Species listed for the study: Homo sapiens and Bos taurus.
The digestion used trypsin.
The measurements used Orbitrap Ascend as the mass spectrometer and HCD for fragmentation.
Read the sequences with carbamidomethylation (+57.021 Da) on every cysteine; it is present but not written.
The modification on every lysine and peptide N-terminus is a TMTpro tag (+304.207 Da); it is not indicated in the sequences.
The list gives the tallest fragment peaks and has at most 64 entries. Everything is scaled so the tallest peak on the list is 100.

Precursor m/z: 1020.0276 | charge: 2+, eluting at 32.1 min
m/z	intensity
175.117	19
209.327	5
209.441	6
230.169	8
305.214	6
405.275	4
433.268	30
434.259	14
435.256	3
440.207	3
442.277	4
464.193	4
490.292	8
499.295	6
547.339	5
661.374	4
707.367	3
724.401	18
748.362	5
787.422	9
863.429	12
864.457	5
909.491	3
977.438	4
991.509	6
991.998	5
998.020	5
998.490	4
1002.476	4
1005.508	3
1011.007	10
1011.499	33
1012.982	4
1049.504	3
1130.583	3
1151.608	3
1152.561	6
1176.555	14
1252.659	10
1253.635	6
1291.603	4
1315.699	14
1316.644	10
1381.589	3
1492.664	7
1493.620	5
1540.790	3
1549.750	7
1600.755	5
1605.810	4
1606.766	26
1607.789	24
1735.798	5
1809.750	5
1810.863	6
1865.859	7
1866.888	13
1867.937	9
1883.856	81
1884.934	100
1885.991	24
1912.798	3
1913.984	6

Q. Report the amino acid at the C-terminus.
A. R, that is, arginine.

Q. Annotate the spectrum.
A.
175.12 → y1 +R
442.28 → y4 +PGL
499.30 → y5 +G
724.40 → y7 +PQ
909.49 → y9 +GQ
1151.61 → y12 +GGQ
1252.66 → y13 +T
1549.75 → y16 +PAE
1606.77 → y17 +G
433.27 → b1 +Q
490.29 → b2 +G
787.42 → b5 +PAE
1130.58 → b9
1540.79 → b13
707.37 → y7-NH3
405.28 → a1
1011.01 → parent-H2O(2+)
1011.50 → parent-NH3(2+)
305.21 → whole tag

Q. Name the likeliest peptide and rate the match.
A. QGPAETGGQGQPQGPGLR
Confidence: 0.99

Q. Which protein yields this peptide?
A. Protein SCO2 homolog, mitochondrial (SCO2, O43819, Homo sapiens), residues 41 to 58.